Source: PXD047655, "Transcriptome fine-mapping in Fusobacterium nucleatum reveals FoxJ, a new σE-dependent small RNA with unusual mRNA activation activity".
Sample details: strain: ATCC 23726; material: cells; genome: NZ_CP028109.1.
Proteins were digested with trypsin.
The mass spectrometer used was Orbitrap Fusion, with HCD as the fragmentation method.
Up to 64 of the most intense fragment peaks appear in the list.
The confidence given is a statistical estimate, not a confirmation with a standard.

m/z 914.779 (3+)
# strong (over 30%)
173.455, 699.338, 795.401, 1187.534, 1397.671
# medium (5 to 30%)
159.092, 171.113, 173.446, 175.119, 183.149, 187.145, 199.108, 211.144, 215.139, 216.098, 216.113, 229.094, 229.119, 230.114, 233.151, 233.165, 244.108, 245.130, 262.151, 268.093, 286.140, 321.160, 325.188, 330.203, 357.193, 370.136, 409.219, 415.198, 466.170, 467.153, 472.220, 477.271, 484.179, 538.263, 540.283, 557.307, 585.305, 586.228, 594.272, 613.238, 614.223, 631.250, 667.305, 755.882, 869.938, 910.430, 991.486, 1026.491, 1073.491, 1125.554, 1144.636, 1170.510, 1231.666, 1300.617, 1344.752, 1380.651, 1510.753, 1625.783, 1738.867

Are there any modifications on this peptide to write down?
No, nothing to report.

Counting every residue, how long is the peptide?
Length: 24 residues.

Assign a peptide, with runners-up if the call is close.
#1 SGAGNNFLGWLDLPINYDKEEFSR (prob. 99%)

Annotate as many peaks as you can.
y1	175.119
y2	262.151
y3	409.219
y4	538.263
y5	667.305
y6	795.401
y7	910.430
y8	1073.491
y9	1187.534
y9++	594.272
y10	1300.617
y11	1397.671
y11++	699.338
y12	1510.753
y12++	755.882
y13	1625.783
y14	1738.867
y14++	869.938
y16++	991.486
b3	216.098
y9-NH3	1170.510
y11-NH3	1380.651
b5-NH3	370.136
b6-NH3	484.179
b7-NH3	631.250
int LG	171.113
int LP-CO	183.149
int LP	211.144
int GW-CO	216.113
int NN	229.094
int LD	229.119
int GW	244.108
int PIN	325.188
int LGW	357.193
int WLD	415.198
int GWLD	472.220
W immonium	159.092

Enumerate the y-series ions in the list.
y1, y2, y3, y4, y5, y6, y7, y8, y9, y10, y11, y12, y13, y14 and y16.

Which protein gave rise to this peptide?
Glucose-6-phosphate isomerase (pgi, Q8RHH5), residues 38 to 61.

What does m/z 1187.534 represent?
The signal at m/z 1187.534 is annotated y9: the last 9 residues (NYDKEEFSR), charge 1+.

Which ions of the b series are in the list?
b3.